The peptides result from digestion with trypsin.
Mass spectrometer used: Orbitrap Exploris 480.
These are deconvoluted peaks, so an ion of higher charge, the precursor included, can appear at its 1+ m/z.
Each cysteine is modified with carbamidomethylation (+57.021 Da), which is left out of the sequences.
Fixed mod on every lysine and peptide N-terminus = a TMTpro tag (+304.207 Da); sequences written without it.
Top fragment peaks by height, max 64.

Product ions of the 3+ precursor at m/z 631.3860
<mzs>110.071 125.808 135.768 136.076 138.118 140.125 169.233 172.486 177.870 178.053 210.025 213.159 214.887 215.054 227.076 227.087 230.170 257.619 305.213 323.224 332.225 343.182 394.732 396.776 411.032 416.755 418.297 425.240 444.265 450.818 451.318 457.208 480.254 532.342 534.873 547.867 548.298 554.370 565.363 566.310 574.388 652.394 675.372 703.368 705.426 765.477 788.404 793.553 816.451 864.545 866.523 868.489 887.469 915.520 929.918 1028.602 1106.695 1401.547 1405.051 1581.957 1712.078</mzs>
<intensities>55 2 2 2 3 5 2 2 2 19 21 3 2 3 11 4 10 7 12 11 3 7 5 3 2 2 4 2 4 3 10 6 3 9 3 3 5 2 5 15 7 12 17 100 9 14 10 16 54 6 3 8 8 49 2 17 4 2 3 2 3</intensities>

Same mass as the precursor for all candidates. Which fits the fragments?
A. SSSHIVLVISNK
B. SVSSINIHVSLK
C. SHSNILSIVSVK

The answer is A, SSSHIVLVISNK.

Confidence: 99%
Labelled peaks: imm. H at 110.07, IV internal at 213.16, whole tag at 305.21, b4-18^2+ at 343.18, y1 at 451.32, b3-18 at 548.30, y2 at 565.36, b3 at 566.31, y3 at 652.39, a4 at 675.37, b4 at 703.37, y4 at 765.48, b5 at 816.45, y5 at 864.55, b6 at 915.52, b7 at 1028.60